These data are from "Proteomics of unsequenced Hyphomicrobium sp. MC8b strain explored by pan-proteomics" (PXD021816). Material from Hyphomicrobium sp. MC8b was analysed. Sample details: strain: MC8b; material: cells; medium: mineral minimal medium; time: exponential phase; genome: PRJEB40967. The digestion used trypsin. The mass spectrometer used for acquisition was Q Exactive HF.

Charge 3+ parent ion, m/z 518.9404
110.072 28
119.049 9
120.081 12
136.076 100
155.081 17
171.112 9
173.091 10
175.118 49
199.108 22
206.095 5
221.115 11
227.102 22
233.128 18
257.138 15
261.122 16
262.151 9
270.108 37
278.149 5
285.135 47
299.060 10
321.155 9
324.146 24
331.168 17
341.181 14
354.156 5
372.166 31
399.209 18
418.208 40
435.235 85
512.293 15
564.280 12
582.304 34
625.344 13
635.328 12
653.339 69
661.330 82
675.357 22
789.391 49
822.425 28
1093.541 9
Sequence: HFSPLAIGAPEPYR 99%
Mods: none
Elemental formula: C73H107N19O19
Theoretical neutral mass: 1553.7991 Da
Matched intensity: 77%
Bonds covered: 9 of 13
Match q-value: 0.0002
Precursor neutral mass: 1553.799 Da
Stretches of unproven order: H1-F2, P4-L5, G8-A9, P12-Y13
Annotated peaks: {"110.072": "imm. H", "120.081": "imm. F", "136.076": "imm. Y", "171.112": "int. IG", "175.118": "y1", "199.108": "int. PE-CO", "227.102": "int. PE", "233.128": "int. PY-CO", "257.138": "a2", "261.122": "int. PY", "285.135": "b2", "321.155": "y2-NH3", "331.168": "y5++", "354.156": "b3-H2O", "372.166": "b3", "418.208": "y3-NH3", "435.235": "y3", "564.280": "y4", "582.304": "b5", "625.344": "a6", "635.328": "b6-H2O", "653.339": "b6", "661.330": "y5", "789.391": "y7"}